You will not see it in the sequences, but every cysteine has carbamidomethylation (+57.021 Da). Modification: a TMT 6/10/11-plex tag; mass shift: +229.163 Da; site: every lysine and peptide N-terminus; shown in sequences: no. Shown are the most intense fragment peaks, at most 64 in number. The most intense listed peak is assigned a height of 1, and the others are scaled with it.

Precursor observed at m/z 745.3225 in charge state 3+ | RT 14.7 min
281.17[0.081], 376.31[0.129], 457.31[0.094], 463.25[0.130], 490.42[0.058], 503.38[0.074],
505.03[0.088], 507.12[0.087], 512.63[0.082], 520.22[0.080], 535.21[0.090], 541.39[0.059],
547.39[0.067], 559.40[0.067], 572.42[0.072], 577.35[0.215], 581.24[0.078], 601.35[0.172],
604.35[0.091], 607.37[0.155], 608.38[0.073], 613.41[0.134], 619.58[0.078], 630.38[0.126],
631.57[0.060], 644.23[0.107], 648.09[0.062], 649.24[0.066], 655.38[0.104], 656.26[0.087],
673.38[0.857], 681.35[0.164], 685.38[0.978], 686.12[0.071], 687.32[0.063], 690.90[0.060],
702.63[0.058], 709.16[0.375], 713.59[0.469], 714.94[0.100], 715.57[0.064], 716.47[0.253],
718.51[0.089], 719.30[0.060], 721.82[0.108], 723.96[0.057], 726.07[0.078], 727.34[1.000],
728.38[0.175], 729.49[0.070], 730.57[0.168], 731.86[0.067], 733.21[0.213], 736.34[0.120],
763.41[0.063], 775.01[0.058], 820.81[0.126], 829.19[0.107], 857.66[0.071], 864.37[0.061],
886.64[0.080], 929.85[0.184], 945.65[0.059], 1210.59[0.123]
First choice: DCSNGCSAECTGEGGSK (confidence 0.99)
Chemical formula: C79[13C]8H142N24[15N]2O36S3
Theoretical neutral mass: 2232.9451 Da
Mass error: +0.2 ppm
Bond coverage: 8 of 16
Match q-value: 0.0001
Source protein: Branched-chain-amino-acid aminotransferase, cytosolic (BCAT1, P54687)
Residues: 3-19
Protein's organism: Homo sapiens
Neutral mass: 2232.946 Da
Order not shown by the fragments: C2-A8, T11-E13
Fragment matches: 376.31 y1; 463.25 y2; 503.38 y3-NH3; 512.63 y8²⁺; 520.22 y3; 541.39 b8²⁺; 559.40 y4-H2O; 577.35 y4 or y9²⁺; 685.38 b10²⁺; 727.34 b11-H2O²⁺ or y12-H2O²⁺; 736.34 y12²⁺ or b11²⁺; 829.19 b13²⁺; 864.37 y7; 886.64 b15²⁺; 929.85 b16²⁺; 945.65 y16²⁺; 1210.59 b9

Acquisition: organism=Homo sapiens. Experimental condition: run type: fraction series; strain: Jurkat; material: cells; health: T-cell acute lymphoblastic leukemia cell line; time: 4 hours; tmt channels: vehicle (DMSO) x3, ALV1 1 µM, ALV2 1 µM; fraction: 21. Protein digestion was performed with trypsin. The mass spectrometer used was Orbitrap Fusion Lumos, with CID as the fragmentation method. Fragments were measured at unit resolution, so match them within 0.5 m/z.